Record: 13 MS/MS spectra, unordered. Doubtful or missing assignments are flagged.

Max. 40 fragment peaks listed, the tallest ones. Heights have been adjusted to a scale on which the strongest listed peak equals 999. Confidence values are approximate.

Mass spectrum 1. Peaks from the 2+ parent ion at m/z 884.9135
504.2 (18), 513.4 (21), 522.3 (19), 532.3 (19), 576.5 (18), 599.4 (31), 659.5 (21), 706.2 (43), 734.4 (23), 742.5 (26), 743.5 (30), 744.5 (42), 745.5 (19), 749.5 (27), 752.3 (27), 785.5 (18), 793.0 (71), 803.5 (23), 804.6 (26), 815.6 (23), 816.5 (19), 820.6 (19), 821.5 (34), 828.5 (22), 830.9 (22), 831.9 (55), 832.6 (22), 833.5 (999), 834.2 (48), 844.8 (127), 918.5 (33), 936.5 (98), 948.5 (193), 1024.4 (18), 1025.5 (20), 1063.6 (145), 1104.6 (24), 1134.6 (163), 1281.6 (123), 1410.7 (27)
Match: IASSEFADDPC(cam)SSVKR
How sure: 99%
Molecular formula: C73H117N21O28S
Calculated mass: 1767.8098 Da
Peak identities:
504.2 18 unknown
513.4 21 unknown
522.3 19 unknown
532.3 19 unknown
576.5 18 y5
599.4 31 unknown
659.5 21 unknown
706.2 43 unknown
734.4 23 unknown
742.5 26 unknown
743.5 30 unknown
744.5 42 unknown
745.5 19 unknown
749.5 27 y13++
752.3 27 unknown
785.5 18 unknown
793.0 71 y14++
803.5 23 b8-H2O
804.6 26 unknown
815.6 23 y7-H2O
816.5 19 unknown
820.6 19 unknown
821.5 34 b8
828.5 22 y15++
830.9 22 unknown
831.9 55 unknown
832.6 22 unknown
833.5 999 y7
834.2 48 unknown
844.8 127 unknown
918.5 33 b9-H2O
936.5 98 b9
948.5 193 y8
1024.4 18 unknown
1025.5 20 unknown
1063.6 145 y9
1104.6 24 unknown
1134.6 163 y10
1281.6 123 y11
1410.7 27 y12

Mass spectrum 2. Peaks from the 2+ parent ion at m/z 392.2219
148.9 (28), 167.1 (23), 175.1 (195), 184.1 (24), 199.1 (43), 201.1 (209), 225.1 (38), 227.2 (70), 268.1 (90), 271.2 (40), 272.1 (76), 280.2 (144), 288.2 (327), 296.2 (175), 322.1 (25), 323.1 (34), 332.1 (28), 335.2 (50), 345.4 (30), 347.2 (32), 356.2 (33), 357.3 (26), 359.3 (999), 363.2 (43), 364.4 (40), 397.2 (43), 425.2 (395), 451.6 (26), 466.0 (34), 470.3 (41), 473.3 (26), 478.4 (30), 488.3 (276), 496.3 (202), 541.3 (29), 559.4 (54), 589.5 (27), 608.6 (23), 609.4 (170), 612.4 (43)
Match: (pyro)-QLAEALR
How sure: 99%
Molecular formula: C34H58N10O11
Calculated mass: 782.4287 Da
Peak identities:
148.9 28 unknown
167.1 23 unknown
175.1 195 y1
184.1 24 unknown
199.1 43 unknown
201.1 209 unknown
225.1 38 b2
227.2 70 unknown
268.1 90 a3
271.2 40 unknown
272.1 76 unknown
280.2 144 y5++
288.2 327 y2
296.2 175 b3
322.1 25 unknown
323.1 34 unknown
332.1 28 unknown
335.2 50 unknown
345.4 30 unknown
347.2 32 unknown
356.2 33 unknown
357.3 26 unknown
359.3 999 y3
363.2 43 unknown
364.4 40 unknown
397.2 43 a4
425.2 395 b4
451.6 26 unknown
466.0 34 unknown
470.3 41 y4-H2O
473.3 26 unknown
478.4 30 unknown
488.3 276 y4
496.3 202 b5
541.3 29 y5-H2O
559.4 54 y5
589.5 27 unknown
608.6 23 unknown
609.4 170 b6
612.4 43 unknown

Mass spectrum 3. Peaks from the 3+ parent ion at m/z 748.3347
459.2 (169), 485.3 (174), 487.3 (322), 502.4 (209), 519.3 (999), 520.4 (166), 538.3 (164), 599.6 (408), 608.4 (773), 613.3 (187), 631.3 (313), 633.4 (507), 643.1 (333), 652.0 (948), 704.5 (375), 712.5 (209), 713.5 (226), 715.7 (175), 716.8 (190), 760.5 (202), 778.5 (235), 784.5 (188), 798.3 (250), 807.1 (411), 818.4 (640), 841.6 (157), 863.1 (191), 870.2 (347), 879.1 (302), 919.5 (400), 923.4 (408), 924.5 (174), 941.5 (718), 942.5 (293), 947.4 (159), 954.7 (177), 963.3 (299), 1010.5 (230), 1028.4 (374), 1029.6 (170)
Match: ATQWGSFYSPAQTANNPC(cam)SR
How sure: 90%
Molecular formula: C96H139N29O32S
Calculated mass: 2241.9862 Da
Peak identities:
459.2 169 unknown
485.3 174 unknown
487.3 322 b4
502.4 209 unknown
519.3 999 y4
520.4 166 y4 M+1
538.3 164 unknown
599.6 408 unknown
608.4 773 y11++
613.3 187 b6-H2O
631.3 313 b6
633.4 507 y5
643.1 333 unknown
652.0 948 y12++
704.5 375 b13-H2O++
712.5 209 unknown
713.5 226 b13++
715.7 175 unknown
716.8 190 unknown
760.5 202 b7-H2O
778.5 235 b7
784.5 188 unknown
798.3 250 unknown
807.1 411 y14++
818.4 640 y7
841.6 157 unknown
863.1 191 b16++
870.2 347 unknown
879.1 302 y16++
919.5 400 y8
923.4 408 b8-H2O
924.5 174 b8-H2O M+1
941.5 718 b8
942.5 293 b8 M+1
947.4 159 unknown
954.7 177 unknown
963.3 299 unknown
1010.5 230 b9-H2O
1028.4 374 b9
1029.6 170 unknown

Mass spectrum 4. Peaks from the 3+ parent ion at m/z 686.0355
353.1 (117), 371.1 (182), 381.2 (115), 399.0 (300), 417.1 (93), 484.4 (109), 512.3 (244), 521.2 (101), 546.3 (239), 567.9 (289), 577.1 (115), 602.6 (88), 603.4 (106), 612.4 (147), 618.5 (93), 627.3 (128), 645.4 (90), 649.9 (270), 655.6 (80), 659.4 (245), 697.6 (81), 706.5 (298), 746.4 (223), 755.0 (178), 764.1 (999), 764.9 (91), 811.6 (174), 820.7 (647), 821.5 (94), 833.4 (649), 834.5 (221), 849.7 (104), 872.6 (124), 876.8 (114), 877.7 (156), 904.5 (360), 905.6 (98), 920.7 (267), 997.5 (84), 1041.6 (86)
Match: ESSLIDLKEHASSLASAGLK
How sure: 99%
Molecular formula: C88H150N24O32
Calculated mass: 2055.0848 Da
Peak identities:
353.1 117 unknown
371.1 182 unknown
381.2 115 unknown
399.0 300 unknown
417.1 93 unknown
484.4 109 unknown
512.3 244 b5-H2O or y11-H2O++
521.2 101 y11++
546.3 239 y6
567.9 289 b10-H2O++
577.1 115 b10++ or y12-H2O++
602.6 88 unknown
603.4 106 b11-H2O++
612.4 147 b11++
618.5 93 unknown
627.3 128 b6-H2O
645.4 90 b6
649.9 270 y13++
655.6 80 unknown
659.4 245 y7
697.6 81 unknown
706.5 298 y14++
746.4 223 y8
755.0 178 unknown
764.1 999 y15++
764.9 91 unknown
811.6 174 unknown
820.7 647 y16++
821.5 94 unknown
833.4 649 y9
834.5 221 y9 M+1
849.7 104 unknown
872.6 124 unknown
876.8 114 y17++
877.7 156 unknown
904.5 360 y10
905.6 98 y10 M+1
920.7 267 y18++
997.5 84 b9-H2O
1041.6 86 y11

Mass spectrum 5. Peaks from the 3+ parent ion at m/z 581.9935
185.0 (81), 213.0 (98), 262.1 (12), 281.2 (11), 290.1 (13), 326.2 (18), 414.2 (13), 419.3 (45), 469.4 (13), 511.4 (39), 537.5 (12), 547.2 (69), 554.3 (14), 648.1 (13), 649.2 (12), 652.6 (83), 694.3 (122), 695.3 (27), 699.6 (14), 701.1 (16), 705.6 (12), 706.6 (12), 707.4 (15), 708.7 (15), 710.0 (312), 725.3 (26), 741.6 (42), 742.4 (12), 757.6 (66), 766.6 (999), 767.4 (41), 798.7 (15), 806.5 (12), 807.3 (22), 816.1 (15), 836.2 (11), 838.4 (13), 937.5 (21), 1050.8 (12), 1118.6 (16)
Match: IVNNLGPVAALWPHSR
How sure: 90%
Molecular formula: C80H126N24O20
Calculated mass: 1742.9580 Da
Peak identities:
185.0 81 a2
213.0 98 b2
262.1 12 unknown
281.2 11 unknown
290.1 13 unknown
326.2 18 unknown
414.2 13 unknown
419.3 45 unknown
469.4 13 unknown
511.4 39 y14+++
537.5 12 unknown
547.2 69 unknown
554.3 14 unknown
648.1 13 unknown
649.2 12 unknown
652.6 83 y12++
694.3 122 unknown
695.3 27 unknown
699.6 14 unknown
701.1 16 unknown
705.6 12 unknown
706.6 12 unknown
707.4 15 unknown
708.7 15 unknown
710.0 312 unknown
725.3 26 unknown
741.6 42 unknown
742.4 12 unknown
757.6 66 y14-H2O++
766.6 999 y14++
767.4 41 unknown
798.7 15 unknown
806.5 12 unknown
807.3 22 unknown
816.1 15 unknown
836.2 11 unknown
838.4 13 unknown
937.5 21 y8
1050.8 12 unknown
1118.6 16 unknown

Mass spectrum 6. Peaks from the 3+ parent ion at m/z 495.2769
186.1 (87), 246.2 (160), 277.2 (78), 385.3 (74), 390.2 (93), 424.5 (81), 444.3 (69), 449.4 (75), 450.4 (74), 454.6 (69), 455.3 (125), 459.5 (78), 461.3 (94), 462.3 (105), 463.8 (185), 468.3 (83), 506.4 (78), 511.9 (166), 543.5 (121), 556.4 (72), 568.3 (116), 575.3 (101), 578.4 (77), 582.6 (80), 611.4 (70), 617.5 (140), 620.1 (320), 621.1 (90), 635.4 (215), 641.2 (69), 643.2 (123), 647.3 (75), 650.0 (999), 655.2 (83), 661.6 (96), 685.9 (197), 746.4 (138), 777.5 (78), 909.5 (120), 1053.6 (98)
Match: GKYLLYEKNEVK
How sure: 99%
Molecular formula: C69H110N16O20
Calculated mass: 1482.8082 Da
Peak identities:
186.1 87 b2
246.2 160 y2
277.2 78 unknown
385.3 74 unknown
390.2 93 unknown
424.5 81 unknown
444.3 69 b4-H2O
449.4 75 unknown
450.4 74 unknown
454.6 69 unknown
455.3 125 y7++
459.5 78 unknown
461.3 94 unknown
462.3 105 b4
463.8 185 unknown
468.3 83 unknown
506.4 78 unknown
511.9 166 y8++
543.5 121 unknown
556.4 72 unknown
568.3 116 y9++
575.3 101 b5
578.4 77 unknown
582.6 80 unknown
611.4 70 unknown
617.5 140 y5
620.1 320 b10++
621.1 90 unknown
635.4 215 unknown
641.2 69 unknown
643.2 123 unknown
647.3 75 unknown
650.0 999 y10++
655.2 83 unknown
661.6 96 unknown
685.9 197 unknown
746.4 138 y6
777.5 78 unknown
909.5 120 y7
1053.6 98 unknown

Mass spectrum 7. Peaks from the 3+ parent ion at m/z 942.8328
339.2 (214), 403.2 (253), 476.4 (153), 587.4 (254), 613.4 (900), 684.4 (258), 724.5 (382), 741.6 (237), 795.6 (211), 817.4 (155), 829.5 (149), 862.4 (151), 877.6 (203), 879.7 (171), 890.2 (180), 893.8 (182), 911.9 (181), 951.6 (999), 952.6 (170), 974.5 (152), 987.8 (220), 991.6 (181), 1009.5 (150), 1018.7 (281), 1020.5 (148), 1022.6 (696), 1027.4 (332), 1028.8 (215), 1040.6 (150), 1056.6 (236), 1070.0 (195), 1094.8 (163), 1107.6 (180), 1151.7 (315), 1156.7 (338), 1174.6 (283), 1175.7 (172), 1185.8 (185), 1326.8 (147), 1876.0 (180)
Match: AASIDLLEDVFSSLDVEAPLQPLGQAK
How sure: 90%
Molecular formula: C126H204N30O43
Calculated mass: 2825.4699 Da
Peak identities:
339.2 214 unknown
403.2 253 y4
476.4 153 y9++
587.4 254 unknown
613.4 900 y6
684.4 258 b7
724.5 382 y7-NH3
741.6 237 y7
795.6 211 unknown
817.4 155 unknown
829.5 149 b16-H2O++
862.4 151 unknown
877.6 203 unknown
879.7 171 unknown
890.2 180 unknown
893.8 182 unknown
911.9 181 unknown
951.6 999 y9
952.6 170 y9 M+1
974.5 152 unknown
987.8 220 unknown
991.6 181 unknown
1009.5 150 b10-H2O
1018.7 281 unknown
1020.5 148 unknown
1022.6 696 y10
1027.4 332 b10
1028.8 215 unknown
1040.6 150 unknown
1056.6 236 unknown
1070.0 195 unknown
1094.8 163 unknown
1107.6 180 b21++
1151.7 315 y11
1156.7 338 unknown
1174.6 283 b11
1175.7 172 b11 M+1
1185.8 185 unknown
1326.8 147 unknown
1876.0 180 b18

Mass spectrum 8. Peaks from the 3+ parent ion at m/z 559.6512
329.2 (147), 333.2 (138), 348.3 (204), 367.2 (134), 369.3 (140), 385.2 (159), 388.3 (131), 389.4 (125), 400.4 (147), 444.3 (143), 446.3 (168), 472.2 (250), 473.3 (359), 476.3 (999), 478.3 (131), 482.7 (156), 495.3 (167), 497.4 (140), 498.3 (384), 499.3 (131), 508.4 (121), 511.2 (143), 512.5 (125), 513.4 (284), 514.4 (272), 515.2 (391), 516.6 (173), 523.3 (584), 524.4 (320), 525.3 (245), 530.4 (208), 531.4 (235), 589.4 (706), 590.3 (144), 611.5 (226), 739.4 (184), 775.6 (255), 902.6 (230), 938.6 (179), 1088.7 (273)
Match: AIEALLQYWISTLR
How sure: 99%
Molecular formula: C79H125N19O21
Calculated mass: 1675.9297 Da
Peak identities:
329.2 147 unknown
333.2 138 unknown
348.3 204 unknown
367.2 134 b4-H2O
369.3 140 unknown
385.2 159 b4
388.3 131 y6++
389.4 125 unknown
400.4 147 unknown
444.3 143 unknown
446.3 168 unknown
472.2 250 unknown
473.3 359 unknown
476.3 999 y4
478.3 131 unknown
482.7 156 unknown
495.3 167 unknown
497.4 140 unknown
498.3 384 b5
499.3 131 b5 M+1
508.4 121 unknown
511.2 143 unknown
512.5 125 unknown
513.4 284 unknown
514.4 272 unknown
515.2 391 unknown
516.6 173 unknown
523.3 584 unknown
524.4 320 unknown
525.3 245 unknown
530.4 208 unknown
531.4 235 unknown
589.4 706 y5
590.3 144 unknown
611.5 226 b6
739.4 184 b7
775.6 255 y6
902.6 230 b8
938.6 179 y7
1088.7 273 b9

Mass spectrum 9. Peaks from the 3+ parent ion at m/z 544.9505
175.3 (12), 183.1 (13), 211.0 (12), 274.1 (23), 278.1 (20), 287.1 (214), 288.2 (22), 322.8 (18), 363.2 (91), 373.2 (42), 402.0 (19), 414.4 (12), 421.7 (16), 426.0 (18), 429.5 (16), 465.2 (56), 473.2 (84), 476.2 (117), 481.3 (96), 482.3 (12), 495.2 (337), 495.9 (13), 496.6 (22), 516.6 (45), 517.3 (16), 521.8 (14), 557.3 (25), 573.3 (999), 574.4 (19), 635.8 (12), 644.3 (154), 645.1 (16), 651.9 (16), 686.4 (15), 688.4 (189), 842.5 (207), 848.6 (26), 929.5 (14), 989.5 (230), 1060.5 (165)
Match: MC(cam)PPGTTLMLISRR
How sure: 90%
Molecular formula: C68H121N21O19S3
Calculated mass: 1631.8310 Da
Peak identities:
175.3 12 unknown
183.1 13 unknown
211.0 12 unknown
274.1 23 b2-H2O
278.1 20 unknown
287.1 214 unknown
288.2 22 unknown
322.8 18 unknown
363.2 91 unknown
373.2 42 b7++
402.0 19 unknown
414.4 12 unknown
421.7 16 unknown
426.0 18 unknown
429.5 16 unknown
465.2 56 unknown
473.2 84 unknown
476.2 117 unknown
481.3 96 unknown
482.3 12 unknown
495.2 337 b9++ or y8++
495.9 13 unknown
496.6 22 unknown
516.6 45 unknown
517.3 16 unknown
521.8 14 unknown
557.3 25 unknown
573.3 999 unknown
574.4 19 unknown
635.8 12 unknown
644.3 154 b6 or y5
645.1 16 unknown
651.9 16 unknown
686.4 15 unknown
688.4 189 unknown
842.5 207 unknown
848.6 26 unknown
929.5 14 unknown
989.5 230 y8 or b9
1060.5 165 unknown

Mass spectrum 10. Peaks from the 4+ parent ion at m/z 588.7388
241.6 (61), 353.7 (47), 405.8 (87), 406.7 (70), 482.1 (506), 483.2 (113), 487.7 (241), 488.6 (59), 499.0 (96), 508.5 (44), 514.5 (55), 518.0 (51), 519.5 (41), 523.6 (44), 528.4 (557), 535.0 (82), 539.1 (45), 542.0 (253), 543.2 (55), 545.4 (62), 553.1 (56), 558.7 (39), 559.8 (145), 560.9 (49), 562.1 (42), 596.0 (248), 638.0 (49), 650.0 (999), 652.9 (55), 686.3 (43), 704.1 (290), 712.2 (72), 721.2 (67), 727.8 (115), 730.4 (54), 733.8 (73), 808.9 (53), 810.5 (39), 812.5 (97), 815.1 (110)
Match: unidentified

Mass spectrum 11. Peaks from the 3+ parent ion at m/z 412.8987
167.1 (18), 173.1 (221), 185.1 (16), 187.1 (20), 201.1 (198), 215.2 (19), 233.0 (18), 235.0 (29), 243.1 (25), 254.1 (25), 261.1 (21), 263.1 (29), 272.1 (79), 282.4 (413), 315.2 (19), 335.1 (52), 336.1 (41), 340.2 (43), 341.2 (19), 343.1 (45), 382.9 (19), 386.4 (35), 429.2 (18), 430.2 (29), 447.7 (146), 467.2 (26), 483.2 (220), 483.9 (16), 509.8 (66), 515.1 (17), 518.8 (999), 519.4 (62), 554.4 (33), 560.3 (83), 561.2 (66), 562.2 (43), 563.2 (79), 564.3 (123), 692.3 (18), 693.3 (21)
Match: SLAASPRPPQGR
How sure: 90%
Molecular formula: C52H89N19O16
Calculated mass: 1235.6735 Da
Peak identities:
167.1 18 unknown
173.1 221 a2
185.1 16 unknown
187.1 20 unknown
201.1 198 b2
215.2 19 unknown
233.0 18 unknown
235.0 29 unknown
243.1 25 unknown
254.1 25 b3-H2O
261.1 21 unknown
263.1 29 unknown
272.1 79 b3
282.4 413 unknown
315.2 19 unknown
335.1 52 unknown
336.1 41 unknown
340.2 43 unknown
341.2 19 unknown
343.1 45 unknown
382.9 19 unknown
386.4 35 unknown
429.2 18 unknown
430.2 29 b5
447.7 146 y8++
467.2 26 unknown
483.2 220 y9++
483.9 16 unknown
509.8 66 y10-H2O++
515.1 17 unknown
518.8 999 y10++
519.4 62 unknown
554.4 33 y5
560.3 83 unknown
561.2 66 unknown
562.2 43 unknown
563.2 79 unknown
564.3 123 unknown
692.3 18 unknown
693.3 21 unknown

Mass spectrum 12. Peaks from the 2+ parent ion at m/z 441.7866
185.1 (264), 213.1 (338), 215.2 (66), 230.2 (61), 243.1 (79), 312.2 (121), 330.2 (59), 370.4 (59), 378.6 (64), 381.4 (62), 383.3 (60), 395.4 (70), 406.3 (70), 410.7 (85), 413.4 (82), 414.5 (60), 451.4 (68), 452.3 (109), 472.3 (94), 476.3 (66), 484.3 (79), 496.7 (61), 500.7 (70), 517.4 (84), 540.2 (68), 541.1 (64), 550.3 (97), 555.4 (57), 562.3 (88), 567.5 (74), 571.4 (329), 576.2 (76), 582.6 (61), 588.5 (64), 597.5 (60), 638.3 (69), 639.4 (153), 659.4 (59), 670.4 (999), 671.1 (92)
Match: VLVVEPVK
How sure: 75%
Peak identities:
185.1 264 a2
213.1 338 b2
215.2 66 unknown
230.2 61 unknown
243.1 79 unknown
312.2 121 b3
330.2 59 unknown
370.4 59 unknown
378.6 64 unknown
381.4 62 unknown
383.3 60 unknown
395.4 70 unknown
406.3 70 unknown
410.7 85 unknown
413.4 82 unknown
414.5 60 unknown
451.4 68 unknown
452.3 109 unknown
472.3 94 y4
476.3 66 unknown
484.3 79 unknown
496.7 61 unknown
500.7 70 unknown
517.4 84 unknown
540.2 68 unknown
541.1 64 unknown
550.3 97 unknown
555.4 57 unknown
562.3 88 unknown
567.5 74 unknown
571.4 329 y5
576.2 76 unknown
582.6 61 unknown
588.5 64 unknown
597.5 60 unknown
638.3 69 unknown
639.4 153 unknown
659.4 59 unknown
670.4 999 y6
671.1 92 unknown

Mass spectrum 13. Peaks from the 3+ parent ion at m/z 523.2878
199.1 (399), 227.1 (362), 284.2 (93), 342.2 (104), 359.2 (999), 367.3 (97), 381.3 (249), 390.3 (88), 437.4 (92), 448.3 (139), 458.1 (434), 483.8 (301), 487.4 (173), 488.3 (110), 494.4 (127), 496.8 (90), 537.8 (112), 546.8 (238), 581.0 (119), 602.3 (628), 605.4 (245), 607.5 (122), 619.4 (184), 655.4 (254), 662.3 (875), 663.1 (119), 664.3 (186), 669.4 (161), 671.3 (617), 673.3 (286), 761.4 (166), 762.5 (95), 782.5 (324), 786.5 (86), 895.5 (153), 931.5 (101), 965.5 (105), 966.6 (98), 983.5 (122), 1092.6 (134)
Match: unassigned

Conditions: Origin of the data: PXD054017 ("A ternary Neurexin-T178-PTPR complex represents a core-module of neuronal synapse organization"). Organisms in this study: Mus musculus and Rattus norvegicus. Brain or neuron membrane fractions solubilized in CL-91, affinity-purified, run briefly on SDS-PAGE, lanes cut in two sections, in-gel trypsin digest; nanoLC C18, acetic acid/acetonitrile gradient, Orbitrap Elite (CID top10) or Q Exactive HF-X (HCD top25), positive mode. Sample details: material: brain membrane fraction; treatment: affinity purification with anti-NRX1A; method: Orbitrap Elite, CID top10. Digest: trypsin. Expect fragment mass errors of up to 0.5 m/z.